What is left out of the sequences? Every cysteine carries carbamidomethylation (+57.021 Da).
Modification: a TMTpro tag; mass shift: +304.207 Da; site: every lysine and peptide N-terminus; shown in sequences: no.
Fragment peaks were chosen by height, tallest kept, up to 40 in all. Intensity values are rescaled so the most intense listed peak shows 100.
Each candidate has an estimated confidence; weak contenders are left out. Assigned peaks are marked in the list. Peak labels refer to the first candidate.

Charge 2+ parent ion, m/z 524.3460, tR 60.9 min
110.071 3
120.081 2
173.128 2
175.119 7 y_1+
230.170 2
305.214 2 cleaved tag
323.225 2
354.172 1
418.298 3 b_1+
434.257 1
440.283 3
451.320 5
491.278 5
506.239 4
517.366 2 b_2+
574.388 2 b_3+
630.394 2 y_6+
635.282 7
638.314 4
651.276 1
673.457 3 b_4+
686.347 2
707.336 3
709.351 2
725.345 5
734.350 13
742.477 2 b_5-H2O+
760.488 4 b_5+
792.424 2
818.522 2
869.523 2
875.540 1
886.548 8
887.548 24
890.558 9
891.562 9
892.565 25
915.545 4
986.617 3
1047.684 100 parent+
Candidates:
- LVGVSLR - 90%
PTMs: only the fixed ones; Chemical formula: C41[13C]7H87N11[15N]2O12; Calculated mass: 1046.6773 Da; Precursor error: +0.2 ppm; Matched intensity: 45%; Bonds covered: 6 of 6; Source protein: Tyrosine-protein kinase receptor TYRO3 (Tyro3, P55146); Observed mass: 1046.677 Da

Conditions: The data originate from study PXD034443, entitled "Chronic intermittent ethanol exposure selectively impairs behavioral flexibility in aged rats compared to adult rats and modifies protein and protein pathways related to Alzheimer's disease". Sample origin: Rattus norvegicus. Protein digestion was performed with trypsin. Instrument of acquisition: Q Exactive HF.